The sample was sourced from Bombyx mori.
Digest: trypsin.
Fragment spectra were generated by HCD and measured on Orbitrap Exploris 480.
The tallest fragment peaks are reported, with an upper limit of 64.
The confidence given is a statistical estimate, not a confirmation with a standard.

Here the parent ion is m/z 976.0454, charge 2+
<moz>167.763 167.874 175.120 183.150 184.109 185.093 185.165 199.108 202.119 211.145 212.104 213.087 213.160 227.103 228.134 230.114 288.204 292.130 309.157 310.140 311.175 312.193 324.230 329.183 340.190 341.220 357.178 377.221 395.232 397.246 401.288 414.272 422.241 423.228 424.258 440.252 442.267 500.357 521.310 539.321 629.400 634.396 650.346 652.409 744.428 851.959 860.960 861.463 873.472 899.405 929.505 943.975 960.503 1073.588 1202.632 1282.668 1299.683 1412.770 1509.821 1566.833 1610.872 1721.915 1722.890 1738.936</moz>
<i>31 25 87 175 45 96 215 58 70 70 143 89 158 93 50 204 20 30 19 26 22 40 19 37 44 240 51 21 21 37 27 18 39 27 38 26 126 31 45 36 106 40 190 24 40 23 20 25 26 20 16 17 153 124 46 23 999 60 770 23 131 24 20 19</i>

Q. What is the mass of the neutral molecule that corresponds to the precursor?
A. (m/z − 1.00728) × 2 = 1950.076 Da.

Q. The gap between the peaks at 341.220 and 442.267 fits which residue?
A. The difference is 101.047, which corresponds to threonine (T), residue mass 101.048.

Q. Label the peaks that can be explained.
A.
- 175.120: y1 +R
- 288.204: y2 +L
- 401.288: y3 +L
- 500.357: y4 +V
- 629.400: y5 +E
- 744.428: y6 +D
- 873.472: y7 +E
- 960.503: y8 +S
- 1073.588: y9 +I
- 1202.632: y10 +E
- 1299.683: y11 +P
- 650.346: y11++
- 1412.770: y12 +I
- 1509.821: y13 +P
- 1610.872: y14 +T
- 1738.936: y15 +Q
- 213.160: b2 +LV
- 341.220: b3 +Q
- 442.267: b4 +T
- 539.321: b5 +P
- 652.409: b6 +I
- 1282.668: y11-NH3
- 1721.915: y15-NH3
- 860.960: y15-H2O++
- 424.258: b4-H2O
- 521.310: b5-H2O
- 634.396: b6-H2O
- 185.165: a2
- 414.272: a4
- 183.150: int. PI-CO
- 199.108: int. TP
- 202.119: int. QT-CO
- 211.145: int. PI
- 212.104: int. QT-H2O
- 227.103: int. PE
- 228.134: int. VQ
- 230.114: int. QT
- 311.175: int. VQT-H2O
- 312.193: int. TPI
- 329.183: int. VQT
- 340.190: int. IPE
- 440.252: int. QTPI
- 861.463: y15-H2O++ isotope

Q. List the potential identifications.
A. LVQTPIPEISEDEVLLR, probability 99%

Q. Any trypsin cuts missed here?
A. Zero missed sites.

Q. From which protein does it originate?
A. Sorbitol dehydrogenase (BmSDH-2, Q1ET59), residues 18 to 34.

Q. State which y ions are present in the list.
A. y1, y2, y3, y4, y5, y6, y7, y8, y9, y10, y11, y12, y13, y14 and y15.